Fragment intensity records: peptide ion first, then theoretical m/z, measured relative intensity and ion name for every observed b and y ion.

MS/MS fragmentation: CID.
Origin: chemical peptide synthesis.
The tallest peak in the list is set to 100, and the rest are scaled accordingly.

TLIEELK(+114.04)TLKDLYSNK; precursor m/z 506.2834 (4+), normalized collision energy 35
215.1390 = 7 "b_2"
348.1878 = 2 "y_3"
434.2322 = 1 "y_7²⁺"
441.9138 = 3 "y_10³⁺"
457.2657 = 1 "b_4"
479.6084 = 2 "y_11³⁺"
490.7742 = 2 "y_8²⁺"
511.2511 = 1 "y_4"
541.2980 = 6 "y_9²⁺"
565.6368 = 5 "y_13³⁺"
586.3083 = 1 "b_5"
603.3315 = 100 "y_14³⁺"
641.0262 = 3 "y_15³⁺"
662.3670 = 2 "y_10²⁺"
699.3923 = 1 "b_6"
718.9090 = 1 "y_11²⁺"
739.3621 = 1 "y_6"
783.4303 = 7 "y_12²⁺"
847.9516 = 2 "y_13²⁺"

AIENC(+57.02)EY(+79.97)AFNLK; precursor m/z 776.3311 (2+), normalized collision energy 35
260.1969 = 9 "y_2"
314.1711 = 8 "b_3"
374.2398 = 25 "y_3"
418.1911 = 3 "y_6²⁺"
428.2140 = 14 "b_4"
521.3082 = 32 "y_4"
562.7277 = 14 "y_8²⁺"
588.2446 = 21 "b_5"
592.3453 = 47 "y_5"
619.7492 = 55 "y_9²⁺"
684.2705 = 100 "y_10²⁺"
717.2872 = 19 "b_6"
740.8126 = 28 "y_11²⁺"
835.3750 = 72 "y_6"
960.3169 = 16 "b_7"
964.4176 = 55 "y_7"
1031.3540 = 21 "b_8"
1124.4482 = 41 "y_8"
1178.4224 = 20 "b_9"
1238.4912 = 56 "y_9"
1292.4653 = 11 "b_10"
1367.5337 = 10 "y_10"
1405.5494 = 19 "b_11"

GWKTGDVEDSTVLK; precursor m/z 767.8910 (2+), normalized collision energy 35
244.1080 = 3 "b_2"
372.2030 = 1 "b_3"
396.2109 = 19 "y_7²⁺"
460.3130 = 6 "y_4"
494.7222 = 17 "b_9²⁺"
503.2586 = 4 "y_9²⁺"
530.2722 = 3 "b_5"
531.7693 = 3 "y_10²⁺"
538.2382 = 10 "b_10²⁺"
547.3450 = 1 "y_5"
582.2932 = 10 "y_11²⁺"
588.7620 = 2 "b_11²⁺"
638.2962 = 4 "b_12²⁺"
645.2991 = 5 "b_6"
646.3406 = 57 "y_12²⁺"
662.3719 = 3 "y_6"
694.8383 = 4 "b_13²⁺"
739.3803 = 31 "y_13²⁺"
744.3675 = 3 "b_7"
873.4101 = 2 "b_8"
890.4829 = 2 "y_8"
988.4371 = 2 "b_9"
1005.5099 = 40 "y_9"
1062.5314 = 1 "y_10"
1075.4691 = 100 "b_10"
1291.6740 = 20 "y_12"
1388.6692 = 37 "b_13"

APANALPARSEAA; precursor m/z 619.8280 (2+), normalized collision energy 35
240.1343 = 2 "b_3"
354.1772 = 7 "b_4"
407.7245 = 8 "y_8²⁺"
425.2143 = 8 "b_5"
533.2678 = 3 "y_5"
538.2984 = 18 "b_6"
539.7856 = 18 "b_11²⁺"
575.3042 = 28 "b_12²⁺"
584.3094 = 10 "y_12²⁺"
604.3049 = 2 "y_6"
701.3577 = 100 "y_7"
814.4418 = 28 "y_8"
862.4894 = 2 "b_9"
885.4789 = 10 "y_9"
999.5218 = 8 "y_10"
1070.5588 = 6 "y_11"
1078.5640 = 3 "b_11"

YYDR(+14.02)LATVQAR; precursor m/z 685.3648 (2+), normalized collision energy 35
246.1561 = 2 "y_2"
327.1339 = 3 "b_2"
374.2146 = 3 "y_3"
442.1609 = 6 "b_3"
449.2269 = 4 "b_7²⁺"
464.7880 = 100 "y_8²⁺"
473.2831 = 8 "y_4"
498.7611 = 2 "b_8²⁺"
522.3015 = 5 "y_9²⁺"
562.7904 = 3 "b_9²⁺"
574.3307 = 13 "y_5"
598.3090 = 3 "b_10²⁺"
603.8331 = 2 "y_10²⁺"
612.2776 = 6 "b_4"
645.3679 = 32 "y_6"
725.3617 = 1 "b_5"
758.4519 = 34 "y_7"
796.3988 = 6 "b_6"
897.4465 = 10 "b_7"
996.5149 = 14 "b_8"
1124.5735 = 11 "b_9"
1195.6106 = 13 "b_10"